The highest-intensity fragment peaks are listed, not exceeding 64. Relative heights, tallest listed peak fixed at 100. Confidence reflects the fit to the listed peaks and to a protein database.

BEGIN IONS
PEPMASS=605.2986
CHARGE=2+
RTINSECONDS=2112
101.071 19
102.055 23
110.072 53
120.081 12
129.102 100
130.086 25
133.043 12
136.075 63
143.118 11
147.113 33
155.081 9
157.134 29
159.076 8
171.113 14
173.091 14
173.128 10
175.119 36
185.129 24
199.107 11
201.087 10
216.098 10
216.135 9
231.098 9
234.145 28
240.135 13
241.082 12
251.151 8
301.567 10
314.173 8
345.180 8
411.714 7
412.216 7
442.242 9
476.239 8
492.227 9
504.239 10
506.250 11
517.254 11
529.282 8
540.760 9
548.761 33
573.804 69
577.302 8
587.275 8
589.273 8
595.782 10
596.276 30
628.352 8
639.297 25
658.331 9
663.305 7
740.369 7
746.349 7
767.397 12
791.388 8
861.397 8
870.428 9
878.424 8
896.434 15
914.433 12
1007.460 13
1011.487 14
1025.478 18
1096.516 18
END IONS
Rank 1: IAEEKFEESK (90%)
Mass error: -8.1 ppm | Intensity explained: 42%
Peak identities: y1+ at 147.113; y2+ at 234.145; y4+ at 492.227; y5+ at 639.297; y6+ at 767.397; y7+ at 896.434; y8+ at 1025.478; y9+ at 1096.516; y9++ at 548.761; b2+ at 185.129; b3+ at 314.173; y1-H2O+ at 129.102; y1-NH3+ at 130.086; y2-H2O+ at 216.135; y3-H2O+ at 345.180; y7-H2O+ at 878.424; y8-H2O+ at 1007.460; y8-H2O++ at 504.239; a2+ at 157.134; immonium E at 102.055; immonium F at 120.081

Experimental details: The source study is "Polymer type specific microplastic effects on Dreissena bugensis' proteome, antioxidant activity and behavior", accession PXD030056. The origin of the sample is Dreissena rostriformis bugensis. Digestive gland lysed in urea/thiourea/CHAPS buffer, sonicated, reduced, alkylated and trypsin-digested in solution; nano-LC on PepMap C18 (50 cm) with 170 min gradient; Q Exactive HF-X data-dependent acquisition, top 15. Conditions of this sample: material: digestive gland. The proteins had been digested by trypsin. Instrument of acquisition: Q Exactive HF-X.